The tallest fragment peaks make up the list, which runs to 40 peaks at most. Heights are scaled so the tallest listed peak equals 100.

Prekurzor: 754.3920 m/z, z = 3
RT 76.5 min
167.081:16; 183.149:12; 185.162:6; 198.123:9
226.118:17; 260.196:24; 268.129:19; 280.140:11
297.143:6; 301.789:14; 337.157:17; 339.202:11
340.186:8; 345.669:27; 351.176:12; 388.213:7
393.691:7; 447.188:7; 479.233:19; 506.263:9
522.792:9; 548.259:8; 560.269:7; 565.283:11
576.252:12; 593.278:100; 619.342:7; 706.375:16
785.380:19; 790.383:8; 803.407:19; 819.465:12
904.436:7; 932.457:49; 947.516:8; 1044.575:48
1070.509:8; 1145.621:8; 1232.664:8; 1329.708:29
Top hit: AAHAQNPLEPSTPQLSLMDIK (confident)
Molecular formula: C98H161N27O32S
Calculated mass: 2260.1522 Da
Mass error: +0.9 ppm
Bond coverage: 16 of 20
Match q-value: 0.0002
Taxon: Mus musculus
Stretches of unproven order: A1-H3, M18-D19, I20-K21
Marked peaks: 260.196 = y2 | 506.263 = y4 | 619.342 = y5 | 706.375 = y6 | 819.465 = y7 | 947.516 = y8 | 1044.575 = y9 | 522.792 = y9(2+) | 1145.621 = y10 | 1232.664 = y11 | 1329.708 = y12 | 280.140 = b3 | 351.176 = b4 | 479.233 = b5 | 593.278 = b6 | 297.143 = b6(2+) | 345.669 = b7(2+) | 803.407 = b8 | 932.457 = b9 | 576.252 = b6-NH3 | 337.157 = b7-NH3(2+) | 393.691 = b8-NH3(2+) | 565.283 = a6 | 198.123 = int. PQ-CO | 226.118 = int. PQ | 339.202 = int. PQL | 340.186 = int. PLE | 447.188 = int. SLMD

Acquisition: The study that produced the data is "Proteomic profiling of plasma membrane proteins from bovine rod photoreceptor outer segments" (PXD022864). Species in the dataset: Bos taurus and Mus musculus. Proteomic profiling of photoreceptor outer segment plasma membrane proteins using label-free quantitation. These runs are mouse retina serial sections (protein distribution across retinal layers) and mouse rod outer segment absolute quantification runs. Sample details: material: retina serial section; section number: 2. The peptides result from digestion with trypsin. How were the spectra acquired? On Q Exactive HF, using HCD.